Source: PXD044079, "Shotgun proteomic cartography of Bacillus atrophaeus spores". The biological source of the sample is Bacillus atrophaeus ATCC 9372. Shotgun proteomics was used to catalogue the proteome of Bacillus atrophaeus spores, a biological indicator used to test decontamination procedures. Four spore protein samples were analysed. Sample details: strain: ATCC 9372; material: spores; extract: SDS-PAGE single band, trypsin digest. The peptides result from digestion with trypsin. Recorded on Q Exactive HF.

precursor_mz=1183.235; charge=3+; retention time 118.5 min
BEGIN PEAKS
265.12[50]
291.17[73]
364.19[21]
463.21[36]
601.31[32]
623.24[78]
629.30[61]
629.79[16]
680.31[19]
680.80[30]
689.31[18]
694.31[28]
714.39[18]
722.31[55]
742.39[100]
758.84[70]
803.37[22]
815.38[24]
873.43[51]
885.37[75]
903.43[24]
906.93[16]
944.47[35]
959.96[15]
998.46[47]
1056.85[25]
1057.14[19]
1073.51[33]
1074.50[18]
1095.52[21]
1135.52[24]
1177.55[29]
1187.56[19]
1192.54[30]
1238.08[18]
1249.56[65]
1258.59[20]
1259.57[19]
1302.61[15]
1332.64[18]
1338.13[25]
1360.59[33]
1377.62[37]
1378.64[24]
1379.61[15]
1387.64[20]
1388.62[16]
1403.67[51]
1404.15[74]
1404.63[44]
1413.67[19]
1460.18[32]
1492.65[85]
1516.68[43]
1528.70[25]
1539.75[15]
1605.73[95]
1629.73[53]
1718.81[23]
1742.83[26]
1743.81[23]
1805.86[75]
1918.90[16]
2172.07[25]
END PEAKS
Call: TYVQHLMAENAEELISILDQGGHLYVC[Carbamidomethyl]GDGSK
Match confidence: 99%
Molecular formula: C153H239N41O52S2
Share of listed intensity explained: 84%
Backbone bonds with an ion: 27 of 31
Organism: Bacillus atrophaeus
Neutral mass: 3546.683 Da
Identified fragments:
mz,ion
265.12,b2
291.17,y3
364.19,b3
463.21,y5
601.31,a5
623.24,y6
629.30,b5
629.79,b11^2+
680.31,y13-H2O^2+
680.80,y13-NH3^2+
689.31,y13^2+
694.31,b12^2+
714.39,a6
722.31,y7
742.39,b6
758.84,b13^2+
803.37,y15^2+
815.38,b14^2+
873.43,b7
885.37,y8
903.43,y17^2+
906.93,b16-NH3^2+
944.47,b8
959.96,y18^2+
998.46,y9
1073.51,b9
1135.52,y10
1177.55,precursor-NH3^3+
1187.56,b10
1192.54,y11
1238.08,y23^2+
1249.56,y12
1258.59,b11
1302.61,y24^2+
1338.13,y25^2+
1360.59,y13-NH3
1377.62,y13
1387.64,b12
1403.67,y26^2+
1413.67,b25^2+
1460.18,y27^2+
1492.65,y14
1516.68,b13
1528.70,y28^2+
1605.73,y15
1629.73,b14
1718.81,y16
1742.83,b15
1805.86,y17
1918.90,y18